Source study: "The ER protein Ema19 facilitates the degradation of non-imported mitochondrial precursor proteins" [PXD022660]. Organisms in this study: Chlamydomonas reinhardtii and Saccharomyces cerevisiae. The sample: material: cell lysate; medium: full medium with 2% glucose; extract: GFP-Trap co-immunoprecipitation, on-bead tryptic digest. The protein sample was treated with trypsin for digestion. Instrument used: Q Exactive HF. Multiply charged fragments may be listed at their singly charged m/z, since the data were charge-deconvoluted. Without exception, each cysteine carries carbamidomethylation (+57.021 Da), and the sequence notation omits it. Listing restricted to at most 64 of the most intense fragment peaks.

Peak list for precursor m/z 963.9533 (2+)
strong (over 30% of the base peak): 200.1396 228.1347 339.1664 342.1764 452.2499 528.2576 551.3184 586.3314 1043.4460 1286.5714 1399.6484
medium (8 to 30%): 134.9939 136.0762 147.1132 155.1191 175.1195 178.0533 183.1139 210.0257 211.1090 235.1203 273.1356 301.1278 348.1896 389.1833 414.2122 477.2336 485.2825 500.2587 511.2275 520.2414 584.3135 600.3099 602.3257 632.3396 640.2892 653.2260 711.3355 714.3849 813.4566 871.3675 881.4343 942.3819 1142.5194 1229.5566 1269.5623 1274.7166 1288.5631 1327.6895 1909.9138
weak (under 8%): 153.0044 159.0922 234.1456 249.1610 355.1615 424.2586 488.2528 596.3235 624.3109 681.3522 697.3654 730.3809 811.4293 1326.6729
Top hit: NINWLGSVTACAYENSK (almost certain, 99%)
Modified residues: only the fixed ones | Molecular formula: C83H127N23O28S | Error: -1.1 ppm | Explained intensity: 52% | Backbone bonds with an ion: 15 of 16 | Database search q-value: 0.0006 | Source protein: Ferric/cupric reductase transmembrane component 1 (FRE1, P32791) | Stretches of unproven order: N1-I2
Marked peaks:
immonium Y: 136.0762
y1: 147.1132
immonium W: 159.0922
a2: 200.1396
b2-NH3: 211.1090
b2: 228.1347
y2: 234.1456
internal-NW-CO: 273.1356
internal-NW: 301.1278
b3: 342.1764
y3: 348.1896
internal-INW: 414.2122
y4: 477.2336
b4-NH3: 511.2275
b4: 528.2576
b5-NH3: 624.3109
y5: 640.2892
y6: 711.3355
y7: 871.3675
y8: 942.3819
y9: 1043.4460
y10: 1142.5194
y11: 1229.5566
y12-NH3: 1269.5623
y12: 1286.5714
y13: 1399.6484